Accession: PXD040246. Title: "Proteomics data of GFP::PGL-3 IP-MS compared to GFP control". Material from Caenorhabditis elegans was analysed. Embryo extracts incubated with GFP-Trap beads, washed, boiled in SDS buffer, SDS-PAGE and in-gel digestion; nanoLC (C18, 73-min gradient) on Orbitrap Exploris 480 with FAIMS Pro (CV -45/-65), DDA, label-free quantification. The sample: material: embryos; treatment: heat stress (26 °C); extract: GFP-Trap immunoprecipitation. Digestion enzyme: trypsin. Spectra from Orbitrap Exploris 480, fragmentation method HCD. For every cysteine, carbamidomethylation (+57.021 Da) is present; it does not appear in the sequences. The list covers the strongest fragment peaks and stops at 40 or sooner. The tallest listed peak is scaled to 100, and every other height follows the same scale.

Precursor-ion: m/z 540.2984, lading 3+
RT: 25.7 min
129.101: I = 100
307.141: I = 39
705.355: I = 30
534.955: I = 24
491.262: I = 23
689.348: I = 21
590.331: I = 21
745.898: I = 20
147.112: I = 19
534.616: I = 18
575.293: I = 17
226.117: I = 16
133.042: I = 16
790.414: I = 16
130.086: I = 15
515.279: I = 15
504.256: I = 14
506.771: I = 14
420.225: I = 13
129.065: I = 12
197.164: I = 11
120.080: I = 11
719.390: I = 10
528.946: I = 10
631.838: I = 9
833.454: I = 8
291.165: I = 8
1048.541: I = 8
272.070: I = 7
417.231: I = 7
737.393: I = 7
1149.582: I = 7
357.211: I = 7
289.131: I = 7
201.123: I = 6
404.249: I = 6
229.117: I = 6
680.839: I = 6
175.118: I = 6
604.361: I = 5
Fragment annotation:
m/z 129.101: y1-H2O
m/z 130.086: y1-NH3
m/z 133.042: imm C(cam)
m/z 147.112: y1
m/z 201.123: internal LD-CO
m/z 229.117: internal LD
m/z 289.131: y2-H2O
m/z 307.141: y2
m/z 357.211: b3
m/z 417.231: y7++
m/z 420.225: y3
m/z 491.262: y4
m/z 506.771: b9-NH3++
m/z 515.279: b9++
m/z 534.616: precursor-NH3+++
m/z 534.955: precursor-NH3+++ 13C
m/z 575.293: y10++
m/z 590.331: y5
m/z 631.838: y11++
m/z 680.839: y12-NH3++
m/z 689.348: y12++
m/z 705.355: y6
m/z 745.898: y13++
m/z 833.454: y7
m/z 1048.541: y9
m/z 1149.582: y10
Proposed sequence: KLDLTTNKDVALCK [almost certain, 99%]
Molecular formula: C69H123N19O23S
Mass error: -1.6 ppm
Bond coverage: 12 of 13
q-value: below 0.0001
Protein match: Coatomer subunit alpha (copa-1, Q9N4H7)
Species: Caenorhabditis elegans
Observed mass: 1617.873 Da
Stretches of unproven order: T6-N7